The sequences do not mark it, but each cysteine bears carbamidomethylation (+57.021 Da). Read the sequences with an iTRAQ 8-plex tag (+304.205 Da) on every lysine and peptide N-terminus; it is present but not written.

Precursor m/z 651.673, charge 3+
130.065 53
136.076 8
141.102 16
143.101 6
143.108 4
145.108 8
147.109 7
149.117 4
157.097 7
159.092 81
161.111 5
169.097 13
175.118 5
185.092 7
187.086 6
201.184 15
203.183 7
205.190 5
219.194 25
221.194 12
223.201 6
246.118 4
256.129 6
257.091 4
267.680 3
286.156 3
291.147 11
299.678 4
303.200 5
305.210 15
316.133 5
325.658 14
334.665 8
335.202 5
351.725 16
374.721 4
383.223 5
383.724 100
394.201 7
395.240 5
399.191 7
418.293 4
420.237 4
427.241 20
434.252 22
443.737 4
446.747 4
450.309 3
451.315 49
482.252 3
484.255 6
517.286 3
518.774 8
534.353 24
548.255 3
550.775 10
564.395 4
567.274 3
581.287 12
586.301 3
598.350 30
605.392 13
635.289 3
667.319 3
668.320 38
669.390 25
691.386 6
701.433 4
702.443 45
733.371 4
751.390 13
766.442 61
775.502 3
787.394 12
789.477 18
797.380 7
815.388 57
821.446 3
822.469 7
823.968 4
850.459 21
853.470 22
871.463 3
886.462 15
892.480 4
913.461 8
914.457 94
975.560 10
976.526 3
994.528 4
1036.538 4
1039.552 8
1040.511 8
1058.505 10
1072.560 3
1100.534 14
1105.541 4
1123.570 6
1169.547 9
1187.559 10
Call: EM[+15.9949]SFVWSPAM[+15.9949]K (confidence 0.99)
Elemental formula: C74[13C]14H137N19[15N]2O24S2 | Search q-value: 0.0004 | Protein: Adenylosuccinate lyase (PTTT1_LOCUS28640, A0A8J9S8I6) | Measured neutral mass: 1951.997 Da | Stretches of unproven order: none
Fragment annotation:
internal PA-CO: 141.102
internal SP-CO: 157.097
imm. W: 159.092
internal PA: 169.097
internal SP: 185.092
internal SPA: 256.129
y2-CH4SO++: 267.680
internal VW: 286.156
y2++: 299.678
y3-CH4SO++: 303.200
cleaved tag: 305.210
internal PAM[+15.9949]: 316.133
y3++: 335.202
y4-CH4SO++: 351.725
y4++: 383.724
y5-CH4SO++: 395.240
y5++: 427.241
b1: 434.252
y1: 451.315
y2-CH4SO: 534.353
b2: 581.287
y2: 598.350
y3-CH4SO: 605.392
b3: 668.320
y3: 669.390
y4-CH4SO: 702.443
b4-CH4SO: 751.390
y4: 766.442
a4: 787.394
y5-CH4SO: 789.477
b4-H2O: 797.380
b4: 815.388
b5-CH4SO: 850.459
y5: 853.470
a5: 886.462
b5: 914.457
b6-CH4SO: 1036.538
y6: 1039.552
b6: 1100.534
b7-CH4SO: 1123.570
b7-H2O: 1169.547
b7: 1187.559

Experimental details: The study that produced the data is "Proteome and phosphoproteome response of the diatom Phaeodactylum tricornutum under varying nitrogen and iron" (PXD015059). organism=Phaeodactylum tricornutum. Recorded for this sample: material: cells. Digest: trypsin. Spectrometer: LTQ Orbitrap Velos.